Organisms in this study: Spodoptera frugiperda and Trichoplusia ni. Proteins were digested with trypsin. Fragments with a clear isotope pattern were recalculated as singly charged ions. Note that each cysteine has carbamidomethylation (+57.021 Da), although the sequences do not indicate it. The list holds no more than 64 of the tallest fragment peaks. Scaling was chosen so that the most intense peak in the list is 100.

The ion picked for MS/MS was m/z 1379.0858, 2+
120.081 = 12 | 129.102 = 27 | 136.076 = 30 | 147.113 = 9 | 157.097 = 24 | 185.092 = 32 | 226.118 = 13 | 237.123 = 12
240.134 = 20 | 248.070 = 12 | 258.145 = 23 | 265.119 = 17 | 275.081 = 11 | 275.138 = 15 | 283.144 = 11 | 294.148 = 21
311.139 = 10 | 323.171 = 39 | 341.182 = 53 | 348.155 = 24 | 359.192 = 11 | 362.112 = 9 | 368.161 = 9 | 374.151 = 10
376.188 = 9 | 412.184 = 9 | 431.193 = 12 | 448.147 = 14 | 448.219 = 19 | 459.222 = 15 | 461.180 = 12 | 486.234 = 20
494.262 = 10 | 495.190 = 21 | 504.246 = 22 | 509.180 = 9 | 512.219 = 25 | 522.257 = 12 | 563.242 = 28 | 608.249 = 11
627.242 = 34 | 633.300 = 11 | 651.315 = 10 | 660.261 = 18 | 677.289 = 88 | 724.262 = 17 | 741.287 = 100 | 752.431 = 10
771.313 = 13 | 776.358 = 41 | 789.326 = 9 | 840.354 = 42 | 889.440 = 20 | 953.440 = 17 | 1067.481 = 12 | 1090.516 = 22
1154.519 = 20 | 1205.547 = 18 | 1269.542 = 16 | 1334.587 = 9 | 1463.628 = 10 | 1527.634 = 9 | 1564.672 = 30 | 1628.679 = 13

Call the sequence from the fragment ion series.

The precursor m/z of 1379.0858 at charge 2+ translates to a neutral mass of 2756.157 Da.

y series from the C-terminal end, starting value H2O + H+ (19.018):
y1 147.113: +128.095 = K
y2 294.148: +147.035 = M(+15.99)
y ion 512.219: +218.071 = a gap that may be A + M(+15.99), or M + S (this step gives no order)
y ion 627.242: +115.023 = D
y ion 741.287: +114.045 = N
y ion 840.354: +99.067 = V
y ion 953.440: +113.086 = L/I
y ion 1067.481: +114.041 = N
y ion 1154.519: +87.038 = S
y ion 1269.542: +115.023 = D
y ion 1527.634: +258.092 = a mass that would fit E + E
y ion 1628.679: +101.045 = T
Last y ion to MH+: 1128.49 = a gap of unknown composition

b series from the N-terminal end, starting value H+ (1.007):
b ion 157.097: +156.090 = a gap that may be R, or G + V (this step gives no order)
b ion 258.145: +101.048 = T
b ion 359.192: +101.047 = T
b ion 522.257: +163.065 = Y

Given the precursor mass, the b ion at 522.257 and the y ion at 1628.679 break bonds that are 607.24 apart: a gap of unknown composition

Together the steps give [156.090]TTY[607.24]T[258.092]DSNLVND[218.071]M(ox)K, with each open stretch written as its mass. Any L could be I.

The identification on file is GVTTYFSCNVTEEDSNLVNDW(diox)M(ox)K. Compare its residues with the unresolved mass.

156.090 Da is GV, whose residues add up to 156.090.
607.24 Da is FSC(cam)NV, whose residues add up to 607.242.
258.092 Da is EE, whose residues add up to 258.085.
218.071 Da is W(diox), whose residues add up to 218.069.
The peptide's calculated mass is 2756.158 Da.

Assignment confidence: strong, 90%
What each peak is:
F immonium 120.08
a2 129.10
Y immonium 136.08
y1 147.11
b2 157.10
internal-TY-CO 237.12
b3-H2O 240.13
internal-SC 248.07
b3 258.15
internal-TY 265.12
internal-CN 275.08
internal-YF-CO 283.14
y2 294.15
internal-YF 311.14
b4-H2O 341.18
b4 359.19
internal-SCN 362.11
internal-CNV 374.15
internal-TYF 412.18
internal-NDW(diox) 448.15
y3-CH4SO 448.22
internal-SCNV 461.18
a5 494.26
y3-NH3 495.19
b5-H2O 504.25
internal-FSCN 509.18
y3 512.22
b5 522.26
y4-CH4SO 563.24
y4 627.24
b6-H2O 651.32
y5-CH4SO 677.29
y5-NH3 724.26
y5 741.29
y6-CH4SO 776.36
y6 840.35
y7-CH4SO 889.44
y7 953.44
y8 1067.48
y9-CH4SO 1090.52
y9 1154.52
y10-CH4SO 1205.55
y10 1269.54
y11-CH4SO 1334.59
y12-CH4SO 1463.63
y12 1527.63
y13-CH4SO 1564.67
y13 1628.68